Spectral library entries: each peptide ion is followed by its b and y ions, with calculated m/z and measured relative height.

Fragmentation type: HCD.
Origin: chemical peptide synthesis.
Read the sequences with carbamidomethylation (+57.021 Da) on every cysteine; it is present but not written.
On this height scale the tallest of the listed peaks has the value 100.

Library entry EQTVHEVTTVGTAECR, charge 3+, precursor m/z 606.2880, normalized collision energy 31
175.119 20 y1
258.108 6 b2
268.118 2 y4(2+)
318.642 3 y5(2+)
335.150 15 y2
359.156 2 b3
362.667 1 b6(2+)
396.687 1 y7(2+)
412.201 6 b7(2+)
458.225 1 b4
464.192 15 y3
513.249 1 b9(2+)
535.229 77 y4
562.783 1 b10(2+)
595.283 7 b5
636.277 20 y5
680.320 3 y12(2+)
693.298 100 y6
724.326 8 b6
729.854 1 y13(2+)
780.378 1 y14(2+)
792.367 12 y7
823.394 11 b7
844.407 1 y15(2+)
893.415 4 y8
924.442 4 b8
994.462 3 y9
1025.490 6 b9
1093.531 1 y10
1124.558 1 b10
1181.580 1 b11
1222.573 1 y11

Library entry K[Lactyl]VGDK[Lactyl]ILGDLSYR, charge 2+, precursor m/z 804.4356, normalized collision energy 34
175.119 22 y1
300.192 15 b2
338.182 5 y2
357.213 8 b3
412.219 2 y7(2+)
425.214 6 y3
472.240 17 b4
538.298 26 y4
626.333 5 y10(2+)
653.325 4 y5
672.356 3 b5
710.347 37 y6
785.440 2 b6
823.431 51 y7
936.515 30 y8
1136.631 30 y9
1251.658 11 y10
1308.679 100 y11
1407.748 11 y12

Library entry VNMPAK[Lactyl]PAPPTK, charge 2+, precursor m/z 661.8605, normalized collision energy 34
147.113 24 y1
214.119 100 b2
248.160 3 y2
345.159 6 b3
345.213 11 y3
405.740 3 y7(2+)
442.266 98 y4
489.785 36 y9(2+)
513.249 2 b5
513.303 5 y5
555.305 4 y10(2+)
610.356 60 y6
810.472 13 y7
881.509 12 y8
978.562 85 y9
1109.602 10 y10

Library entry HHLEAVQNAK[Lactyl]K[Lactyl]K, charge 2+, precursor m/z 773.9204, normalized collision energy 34
275.125 100 b2
347.229 37 y2
547.345 34 y3
588.289 12 b5
618.382 20 y4
687.357 12 b6
705.391 36 y11(2+)
732.425 26 y5
815.416 14 b7
860.484 17 y6
959.552 11 y7
1000.496 23 b9
1030.589 13 y8
1159.632 49 y9
1200.612 19 b10
1272.716 48 y10
1409.775 15 y11

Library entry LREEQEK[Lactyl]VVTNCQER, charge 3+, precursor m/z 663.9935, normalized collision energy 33
175.119 73 y1
270.192 8 b2
304.162 15 y2
432.220 12 y3
493.251 50 b7(2+)
528.278 20 b4
542.785 7 b8(2+)
656.336 31 b5
785.379 66 b6
985.495 100 b7
1084.563 78 b8
1183.632 14 b9
1284.679 5 b10

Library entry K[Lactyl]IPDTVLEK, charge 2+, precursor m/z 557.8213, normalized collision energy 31
147.113 20 y1
276.155 3 y2
314.207 30 b2
389.239 10 y3
401.221 27 y7(2+)
411.260 1 b3
526.287 17 b4
589.356 13 y5
627.335 2 b5
704.383 6 y6
726.403 1 b6
801.435 100 y7
914.519 2 y8

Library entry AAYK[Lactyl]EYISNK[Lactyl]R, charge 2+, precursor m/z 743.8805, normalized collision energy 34
143.081 6 b2
175.119 25 y1
306.145 9 b3
375.235 5 y2
489.278 10 y3
506.261 5 b4
576.310 59 y4
635.304 4 b5
689.394 41 y5
798.367 3 b6
852.457 77 y6
981.500 100 y7
1181.616 36 y8
1344.679 6 y9

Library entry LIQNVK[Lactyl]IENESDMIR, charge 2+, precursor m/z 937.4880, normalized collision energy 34
175.119 29 y1
227.175 11 b2
288.203 5 y2
355.234 15 b3
419.243 26 y3
469.277 7 b4
568.345 11 b5
621.302 17 y5
750.345 8 y6
864.388 29 y7
993.431 64 y8
1106.515 68 y9
1306.631 100 y10
1405.699 25 y11
1519.742 32 y12
1647.801 11 y13

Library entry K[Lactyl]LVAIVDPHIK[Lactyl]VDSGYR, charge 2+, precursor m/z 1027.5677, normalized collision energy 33
175.119 5 y1
314.207 22 b2
338.182 1 y2
395.204 1 y3
413.276 30 b3
482.236 22 y4
484.313 20 b4
573.799 4 y9(2+)
597.263 3 y5
597.397 6 b5
622.325 17 y10(2+)
696.331 3 y6
696.465 2 b6
729.373 2 y12(2+)
785.915 2 y13(2+)
821.433 4 y14(2+)
870.968 4 y15(2+)
896.447 13 y7
1009.531 10 y8
1045.604 1 b9
1146.590 3 y9
1158.688 1 b10
1243.643 100 y10
1358.670 17 y11
1457.738 17 y12
1570.822 9 y13
1641.859 9 y14
1740.928 4 y15